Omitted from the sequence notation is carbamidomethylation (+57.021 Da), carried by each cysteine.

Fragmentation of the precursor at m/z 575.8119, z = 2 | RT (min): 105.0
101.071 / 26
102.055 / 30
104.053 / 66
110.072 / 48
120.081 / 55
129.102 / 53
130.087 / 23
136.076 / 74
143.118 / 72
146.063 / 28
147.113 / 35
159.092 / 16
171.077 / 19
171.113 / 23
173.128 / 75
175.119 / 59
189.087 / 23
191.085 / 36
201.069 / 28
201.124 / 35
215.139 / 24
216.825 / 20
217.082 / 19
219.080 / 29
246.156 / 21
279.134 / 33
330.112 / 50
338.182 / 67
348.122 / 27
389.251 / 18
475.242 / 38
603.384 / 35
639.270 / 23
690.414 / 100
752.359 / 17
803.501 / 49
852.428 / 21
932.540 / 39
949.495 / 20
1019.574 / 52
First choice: MSELSTITLR [99%]
Mods: none | Formula: C48H87N13O17S | Calculated monoisotopic mass: 1149.6064 Da | Matched intensity: 41% | Bond coverage: 7 of 9 | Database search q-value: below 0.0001 | From protein: Isoform N-HOP1 of Pituitary adenylate cyclase-activating polypeptide type I receptor (ADCYAP1R1, P41586-2) | Species: Homo sapiens
Marked peaks: 175.119 y1+ +R, 389.251 y3+ +TL, 603.384 y5+ +TI, 690.414 y6+ +S, 803.501 y7+ +L, 932.540 y8+ +E, 1019.574 y9+ +S, 219.080 b2+ +MS, 348.122 b3+ +E, 201.069 b2-H2O+, 330.112 b3-H2O+, 191.085 a2+, 102.055 immonium E, 104.053 immonium M

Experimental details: The analysed material came from Homo sapiens. Sample conditions: material: brain tissue; clinical group: idiopathic Parkinson's disease. Proteolysis: trypsin. Instrument used: Q Exactive HF. Fragmentation used: HCD.